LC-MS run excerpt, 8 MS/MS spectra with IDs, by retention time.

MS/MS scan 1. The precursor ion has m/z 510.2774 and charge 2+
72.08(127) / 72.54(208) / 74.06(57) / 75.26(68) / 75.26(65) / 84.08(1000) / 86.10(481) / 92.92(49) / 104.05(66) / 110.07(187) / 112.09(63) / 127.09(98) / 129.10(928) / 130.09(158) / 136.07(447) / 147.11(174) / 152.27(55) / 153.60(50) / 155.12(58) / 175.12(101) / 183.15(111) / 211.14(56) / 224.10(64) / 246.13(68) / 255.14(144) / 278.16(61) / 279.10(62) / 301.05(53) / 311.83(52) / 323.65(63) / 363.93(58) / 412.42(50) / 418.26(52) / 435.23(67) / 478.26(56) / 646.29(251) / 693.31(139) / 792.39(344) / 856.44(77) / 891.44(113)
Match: KVVEEYPR [very high, 99%]
Peak annotations:
72.08 → imm(V)
84.08 → imm(K-17)
112.09 → imm(R-17)
136.07 → imm(Y)
175.12 → y1
211.14 → b2-17
255.14 → y2-17
435.23 → y3
693.31 → y5
792.39 → y6
891.44 → y7

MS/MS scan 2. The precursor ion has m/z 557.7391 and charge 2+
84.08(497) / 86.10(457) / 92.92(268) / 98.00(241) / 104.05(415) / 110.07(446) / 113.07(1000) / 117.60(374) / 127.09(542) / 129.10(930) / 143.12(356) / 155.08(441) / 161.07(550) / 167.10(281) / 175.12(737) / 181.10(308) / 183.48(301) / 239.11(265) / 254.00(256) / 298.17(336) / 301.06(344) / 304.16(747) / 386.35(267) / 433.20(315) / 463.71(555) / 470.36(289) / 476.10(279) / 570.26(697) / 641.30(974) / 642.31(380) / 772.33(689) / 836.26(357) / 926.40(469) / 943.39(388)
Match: GMGPMAHEER [very high, 99%]
Peak annotations:
104.05 → imm(M)
110.07 → imm(H)
127.09 → int. GP-28
155.08 → int. GP
161.07 → a2
175.12 → y1
304.16 → y2
433.20 → y3
463.71 → y8^2
570.26 → y4
641.30 → y5
772.33 → y6
926.40 → y8

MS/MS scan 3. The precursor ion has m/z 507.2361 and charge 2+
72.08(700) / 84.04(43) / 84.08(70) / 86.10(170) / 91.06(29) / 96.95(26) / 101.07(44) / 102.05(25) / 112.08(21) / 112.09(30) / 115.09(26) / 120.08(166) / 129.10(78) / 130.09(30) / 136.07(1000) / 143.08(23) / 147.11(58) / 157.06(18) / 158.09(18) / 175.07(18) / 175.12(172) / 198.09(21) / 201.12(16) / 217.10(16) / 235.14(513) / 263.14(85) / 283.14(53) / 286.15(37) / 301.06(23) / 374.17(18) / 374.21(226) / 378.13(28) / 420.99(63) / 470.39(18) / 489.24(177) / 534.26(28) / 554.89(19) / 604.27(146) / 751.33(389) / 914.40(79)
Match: VYFDDAQR [very high, 99%]
Peak annotations:
72.08 → imm(V)
84.04 → imm(Q-17)
101.07 → imm(Q)
112.09 → imm(R-17)
120.08 → imm(F)
136.07 → imm(Y)
158.09 → y1-17
175.12 → y1
235.14 → a2
263.14 → b2
286.15 → y2-17
374.21 → y3
378.13 → int. FDD
489.24 → y4
604.27 → y5
751.33 → y6
914.40 → y7

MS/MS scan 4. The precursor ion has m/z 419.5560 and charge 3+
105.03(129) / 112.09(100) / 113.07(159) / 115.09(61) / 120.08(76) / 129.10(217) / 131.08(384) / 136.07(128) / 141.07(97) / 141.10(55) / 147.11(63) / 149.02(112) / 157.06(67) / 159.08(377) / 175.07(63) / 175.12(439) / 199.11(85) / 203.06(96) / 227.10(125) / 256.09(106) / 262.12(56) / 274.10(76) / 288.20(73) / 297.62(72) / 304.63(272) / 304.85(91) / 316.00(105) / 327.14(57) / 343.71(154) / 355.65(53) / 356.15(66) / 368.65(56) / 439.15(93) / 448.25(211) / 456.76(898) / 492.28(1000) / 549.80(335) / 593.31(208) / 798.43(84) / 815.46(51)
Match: ASDAPEEILRR [very high, 99%]
Peak annotations:
112.09 → imm(R-17)
131.08 → a2
141.07 → b2-18
159.08 → b2
175.07 → int. SD-28
175.12 → y1
199.11 → int. PE-28
203.06 → int. SD
227.10 → int. PE
256.09 → b3-18
274.10 → b3
343.71 → y5^2
356.15 → int. PEE
448.25 → y7-17^2
456.76 → y7^2
492.28 → y8^2
549.80 → y9^2
593.31 → y10^2

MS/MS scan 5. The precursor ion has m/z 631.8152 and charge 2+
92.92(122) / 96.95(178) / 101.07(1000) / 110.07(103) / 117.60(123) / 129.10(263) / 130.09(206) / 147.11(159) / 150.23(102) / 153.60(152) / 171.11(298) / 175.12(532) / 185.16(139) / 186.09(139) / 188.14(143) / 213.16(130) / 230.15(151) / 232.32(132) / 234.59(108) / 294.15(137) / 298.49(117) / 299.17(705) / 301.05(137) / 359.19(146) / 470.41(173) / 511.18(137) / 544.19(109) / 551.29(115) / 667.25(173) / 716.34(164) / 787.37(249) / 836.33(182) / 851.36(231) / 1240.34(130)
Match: LGQIAIEDEM(+15.99)K [very high, 99%]
Peak annotations:
101.07 → imm(Q)
129.10 → y1-18
130.09 → y1-17
147.11 → y1
171.11 → b2
230.15 → y2-64
294.15 → y2
299.17 → b3
359.19 → y3-64
667.25 → y5
716.34 → y6-64
787.37 → y7-64

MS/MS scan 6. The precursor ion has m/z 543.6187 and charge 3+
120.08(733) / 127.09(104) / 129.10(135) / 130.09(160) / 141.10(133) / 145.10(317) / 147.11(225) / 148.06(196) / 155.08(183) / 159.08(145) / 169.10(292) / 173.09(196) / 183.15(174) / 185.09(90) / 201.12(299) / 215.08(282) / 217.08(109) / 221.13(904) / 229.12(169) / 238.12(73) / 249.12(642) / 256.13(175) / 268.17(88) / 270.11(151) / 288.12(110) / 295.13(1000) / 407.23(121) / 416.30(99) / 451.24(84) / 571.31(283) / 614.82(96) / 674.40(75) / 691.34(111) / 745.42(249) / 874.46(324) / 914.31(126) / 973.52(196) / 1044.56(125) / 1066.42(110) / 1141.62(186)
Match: ATDLSPAVEAEEIRK [very high, 99%]
Peak annotations:
129.10 → y1-18
130.09 → y1-17
145.10 → a2
147.11 → y1
155.08 → b2-18
173.09 → b2
238.12 → int. SPA-18
256.13 → int. SPA
268.17 → int. PAV
270.11 → b3-18
288.12 → b3
416.30 → y3
571.31 → y10^2
614.82 → y11^2
745.42 → y6
874.46 → y7
973.52 → y8
1044.56 → y9
1141.62 → y10

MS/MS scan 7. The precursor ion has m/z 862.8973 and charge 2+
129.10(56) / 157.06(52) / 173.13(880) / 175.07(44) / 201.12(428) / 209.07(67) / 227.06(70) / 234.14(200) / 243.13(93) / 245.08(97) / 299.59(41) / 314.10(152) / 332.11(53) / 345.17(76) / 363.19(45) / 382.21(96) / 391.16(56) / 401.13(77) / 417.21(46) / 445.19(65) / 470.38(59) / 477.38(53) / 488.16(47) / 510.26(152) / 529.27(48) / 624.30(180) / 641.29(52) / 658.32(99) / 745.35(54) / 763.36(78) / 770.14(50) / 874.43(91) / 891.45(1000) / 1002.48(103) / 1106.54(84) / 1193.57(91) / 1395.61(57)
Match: SIEDSSSQPGLNFESK [very high, 99%]
Peak annotations:
129.10 → y1-18
157.06 → int. SS-18
173.13 → a2
175.07 → int. SS
201.12 → b2
227.06 → int. ED-18
234.14 → y2
243.13 → int. IE
245.08 → int. ED
314.10 → int. EDS-18
332.11 → int. EDS
345.17 → y3-18
363.19 → y3
382.21 → int. PGLN
391.16 → int. NFE
445.19 → b4
510.26 → y4
529.27 → int. PGLNF
624.30 → y5
658.32 → int. PGLNFE
874.43 → y8-17
891.45 → y8
1002.48 → y9-17
1106.54 → y10
1193.57 → y11

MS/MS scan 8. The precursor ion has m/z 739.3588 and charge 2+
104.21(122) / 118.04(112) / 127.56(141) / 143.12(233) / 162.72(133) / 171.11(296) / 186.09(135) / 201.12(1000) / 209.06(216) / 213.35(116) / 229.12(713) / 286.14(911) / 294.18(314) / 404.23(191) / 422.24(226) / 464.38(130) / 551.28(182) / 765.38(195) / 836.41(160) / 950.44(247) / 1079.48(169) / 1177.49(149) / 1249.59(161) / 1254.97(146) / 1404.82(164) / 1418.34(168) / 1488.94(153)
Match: DLGLENADVEQFK [very high, 99%]
Peak annotations:
143.12 → int. LG-28
171.11 → int. LG
186.09 → int. NA
201.12 → a2
229.12 → b2
286.14 → b3
294.18 → y2
404.23 → y3-18
422.24 → y3
551.28 → y4
765.38 → y6
836.41 → y7
950.44 → y8
1079.48 → y9
1249.59 → y11

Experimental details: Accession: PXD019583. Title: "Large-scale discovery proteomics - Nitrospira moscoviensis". The sample comes from Nitrospira moscoviensis. Conditions of this sample: run type: fraction series; strain: M-1; genome: NZ_CP011801.1; material: cells; medium: NOB mineral salts medium with nitrite; setting: membrane bioreactor, steady state; extract: soluble protein fraction, high pH reversed-phase fractionated; fraction: high pH fraction 2. The peptides result from digestion with trypsin. Instrument used: Q Exactive.